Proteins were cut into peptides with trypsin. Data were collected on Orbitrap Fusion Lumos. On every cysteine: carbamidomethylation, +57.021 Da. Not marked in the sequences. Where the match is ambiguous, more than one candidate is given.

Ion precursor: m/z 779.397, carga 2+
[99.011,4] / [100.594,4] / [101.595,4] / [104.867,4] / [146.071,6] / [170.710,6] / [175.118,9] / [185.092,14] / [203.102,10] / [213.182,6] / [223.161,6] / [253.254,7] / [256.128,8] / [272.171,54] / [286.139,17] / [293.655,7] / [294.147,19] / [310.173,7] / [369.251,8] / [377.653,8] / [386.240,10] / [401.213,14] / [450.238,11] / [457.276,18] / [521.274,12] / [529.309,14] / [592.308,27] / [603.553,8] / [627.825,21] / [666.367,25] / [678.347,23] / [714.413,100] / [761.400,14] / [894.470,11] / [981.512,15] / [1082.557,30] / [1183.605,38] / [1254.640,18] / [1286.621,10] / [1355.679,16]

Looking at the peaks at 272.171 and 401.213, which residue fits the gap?
Measured gap 129.042 versus residue mass 129.043: a match to glutamate (E).

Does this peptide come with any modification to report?
Nope.

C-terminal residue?
Arginine, symbol R.

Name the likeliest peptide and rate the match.
TTTATTSDLHKEPR - firm, 99%

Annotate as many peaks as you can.
y1 +R 175.118
y2 +P 272.171
y3 +E 401.213
y4 +K 529.309
y5 +H 666.367
y7 +DL 894.470
y8 +S 981.512
y9 +T 1082.557
y10 +T 1183.605
y10^2 592.308
y11 +A 1254.640
y11^2 627.825
y12 +T 1355.679
y12^2 678.347
b2 +TT 203.102
b12 1286.621
b2-H2O 185.092
b3-H2O 286.139

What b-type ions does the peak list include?
b2 and b12.

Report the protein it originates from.
Cell division protein FtsA (ftsA, A0A2M8TW97), residues 396 to 409.

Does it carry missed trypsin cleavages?
Missed after K11; count 1.

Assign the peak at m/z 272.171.
The peak at m/z 272.171 is assigned to y2, which represents the last 2 residues (PR), charge 1+.